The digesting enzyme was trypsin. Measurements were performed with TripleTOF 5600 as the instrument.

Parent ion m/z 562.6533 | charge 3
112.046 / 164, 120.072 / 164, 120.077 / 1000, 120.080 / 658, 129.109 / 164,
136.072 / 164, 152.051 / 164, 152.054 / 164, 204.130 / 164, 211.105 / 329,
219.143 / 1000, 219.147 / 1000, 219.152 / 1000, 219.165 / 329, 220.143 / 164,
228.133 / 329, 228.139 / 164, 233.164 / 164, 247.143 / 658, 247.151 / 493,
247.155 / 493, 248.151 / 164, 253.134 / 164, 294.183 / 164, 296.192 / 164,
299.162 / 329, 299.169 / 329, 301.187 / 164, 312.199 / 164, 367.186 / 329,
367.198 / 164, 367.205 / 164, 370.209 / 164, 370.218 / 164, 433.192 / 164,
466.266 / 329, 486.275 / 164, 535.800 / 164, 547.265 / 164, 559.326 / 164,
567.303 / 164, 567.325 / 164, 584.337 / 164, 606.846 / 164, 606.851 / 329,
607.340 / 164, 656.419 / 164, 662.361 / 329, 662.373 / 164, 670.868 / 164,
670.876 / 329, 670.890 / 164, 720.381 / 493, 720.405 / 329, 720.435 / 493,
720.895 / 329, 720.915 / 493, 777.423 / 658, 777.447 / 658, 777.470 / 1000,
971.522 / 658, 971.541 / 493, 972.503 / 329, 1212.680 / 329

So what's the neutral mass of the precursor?
From (m/z − 1.00728) × 3 we get 1684.938 Da.

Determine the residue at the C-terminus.
Lysine, i.e. K.

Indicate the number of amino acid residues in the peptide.
It has 16 residues.

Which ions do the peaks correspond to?
367.198 y(3) | 466.266 y(4) | 567.303 y(5) | 777.447 y(7) | 971.522 y(9) | 486.275 y(9)^2 | 535.800 y(10)^2 | 1212.680 y(12) | 606.846 y(12)^2 | 670.868 y(13)^2 | 720.405 y(14)^2 | 247.143 b(2) | 662.361 y(13)-NH3^2 | 219.147 a(2) | 228.133 internal AVG | 299.169 internal VQA | 370.209 internal VQAA | 120.080 immonium F

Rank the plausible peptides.
FVVQAAVGHPLTVYGK (prob. 0.99)

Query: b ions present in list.
b2.